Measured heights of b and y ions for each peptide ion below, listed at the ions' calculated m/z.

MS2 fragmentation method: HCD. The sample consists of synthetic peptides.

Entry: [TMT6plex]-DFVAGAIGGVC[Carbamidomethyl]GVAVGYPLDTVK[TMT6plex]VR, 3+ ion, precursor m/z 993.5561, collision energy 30
175.119 140 y1
345.197 80 b1
416.284 420 y5^2
492.266 60 b2
578.866 500 y8^2
591.334 190 b3
631.445 30 y3
660.398 150 y9^2
662.371 160 b4
688.909 330 y10^2
719.393 110 b5
738.443 150 y11^2
773.961 220 y12^2
790.430 440 b6
823.496 60 y13^2
831.561 100 y5
852.006 100 y14^2
903.514 519 b7
932.022 150 y15^2
946.588 70 y6
960.535 220 b8
981.556 50 y16^2
1010.067 90 y17^2
1017.557 350 b9
1038.577 230 y18^2
1059.672 50 y7
1095.119 110 y19^2
1116.625 539 b10
1130.638 50 y20^2
1156.725 999 y8
1159.149 120 y21^2
1194.667 200 y22^2
1276.656 80 b11
1317.736 80 y24^2
1319.788 190 y9
1333.677 180 b12
1376.810 749 y10
1402.775 90 b24^2
1432.746 100 b13
1475.878 220 y11
1503.783 70 b14
1546.915 270 y12
1602.851 70 b15
1703.005 90 y14

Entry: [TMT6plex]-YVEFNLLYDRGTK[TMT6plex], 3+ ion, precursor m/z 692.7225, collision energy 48
345.727 290 y4^2
376.276 410 y1
393.234 999 b1
403.240 20 y5^2
477.323 140 y2
484.772 10 y6^2
492.302 480 b2
534.345 390 y3
541.314 10 y7^2
621.345 849 b3
690.446 60 y4
768.413 330 b4
805.473 20 y5
882.456 400 b5
968.536 50 y6
995.540 60 b6
1081.620 20 y7
1108.624 20 b7
1194.704 20 y8

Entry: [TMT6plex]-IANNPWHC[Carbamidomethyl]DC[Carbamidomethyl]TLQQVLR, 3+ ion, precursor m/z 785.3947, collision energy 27
175.119 250 y1
288.203 100 y2
322.198 60 y5^2
343.254 130 b1
387.271 60 y3
515.330 110 y4
528.334 150 b3
531.788 509 b7^2
611.803 200 b8^2
642.377 999 b4
643.389 430 y5
669.317 340 b9^2
715.337 849 y11^2
739.430 100 b5
749.332 150 b10^2
799.856 190 b11^2
856.903 350 y13^2
925.509 629 b6
984.456 150 b14^2
1006.465 80 y16^2
1017.551 210 y8
1033.990 70 b15^2
1090.533 100 b16^2
1132.578 250 y9
1292.609 649 y10
1429.667 280 y11

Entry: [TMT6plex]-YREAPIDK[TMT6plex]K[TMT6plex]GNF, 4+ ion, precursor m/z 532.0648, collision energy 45
166.086 87 y1
275.171 662 b2^2
339.692 450 b3^2
375.211 250 b4^2
393.234 300 b1
423.737 300 b5^2
480.279 100 b6^2
526.337 537 y5^2
537.793 999 b7^2
549.335 112 b2
578.342 62 y11^3
583.850 350 y6^2
640.392 187 y7^2
678.377 100 b3
688.919 362 y8^2
694.409 175 y4
716.422 87 b8^2
724.437 87 y9^2
749.414 87 b4
788.959 62 y10^2
959.551 75 b6
1074.578 362 b7

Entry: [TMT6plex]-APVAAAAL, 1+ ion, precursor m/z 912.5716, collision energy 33
203.139 20 y2
274.176 10 y3
301.207 999 b1
398.260 140 b2
416.250 20 y5
497.328 470 b3
568.366 719 b4
612.372 190 y7
639.403 739 b5
710.440 639 b6
781.477 330 b7

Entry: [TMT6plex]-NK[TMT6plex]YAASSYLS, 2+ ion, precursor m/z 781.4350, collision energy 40
219.134 80 y2
344.213 150 b1
503.808 689 b5^2
547.324 899 b6^2
590.840 999 b7^2
672.372 180 b8^2
701.471 90 b2
728.914 40 b9^2
864.534 130 b3
935.571 140 b4
1006.609 100 b5
1093.641 110 b6
1180.673 80 b7

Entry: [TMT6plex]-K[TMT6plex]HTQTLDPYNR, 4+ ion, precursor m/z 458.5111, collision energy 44
175.119 360 y1
242.167 60 b2^3
275.143 110 y4^2
275.850 60 b3^3
289.162 120 y2
294.218 160 b1^2
318.536 80 b4^3
362.747 509 b2^2
413.271 280 b3^2
452.225 280 y3
477.300 360 b4^2
527.824 150 b5^2
549.278 999 y4
587.428 60 b1
641.880 40 b7^2
664.305 50 y5

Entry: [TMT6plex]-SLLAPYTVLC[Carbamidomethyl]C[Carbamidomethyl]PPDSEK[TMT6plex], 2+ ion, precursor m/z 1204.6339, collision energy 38
317.202 440 b1
376.276 300 y1
430.286 739 b2
505.318 60 y2
543.370 999 b3
592.350 460 y3
614.407 779 b4
707.377 40 y4
711.460 20 b5
717.352 10 y10^2
804.430 100 y5
874.524 50 b6
901.483 490 y6
975.571 60 b7
1061.513 70 y7
1074.640 40 b8
1187.724 20 b9
1221.544 30 y8
1334.628 30 y9

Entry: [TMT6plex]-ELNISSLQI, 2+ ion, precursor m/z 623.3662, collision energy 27
132.102 60 y1
260.160 470 y2
586.340 320 b3
699.424 400 b4
786.456 440 b5
873.488 999 b6
986.572 819 b7
1114.631 100 b8

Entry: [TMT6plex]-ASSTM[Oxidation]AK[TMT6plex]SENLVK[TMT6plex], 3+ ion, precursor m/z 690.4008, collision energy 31
301.207 465 b1
376.276 999 y1
388.239 207 b2
475.271 138 b3
475.344 482 y2
576.319 551 b4
588.428 224 y3
619.844 207 b8^2
638.405 241 y7^2
673.924 293 y8^2
723.354 69 b5
741.387 344 b10^2
747.442 86 y9^2
794.392 34 b6
797.929 413 b11^2
831.514 224 y5
841.482 138 y11^2
847.463 500 b12^2
884.998 413 y12^2
918.546 500 y6
1693.919 34 b12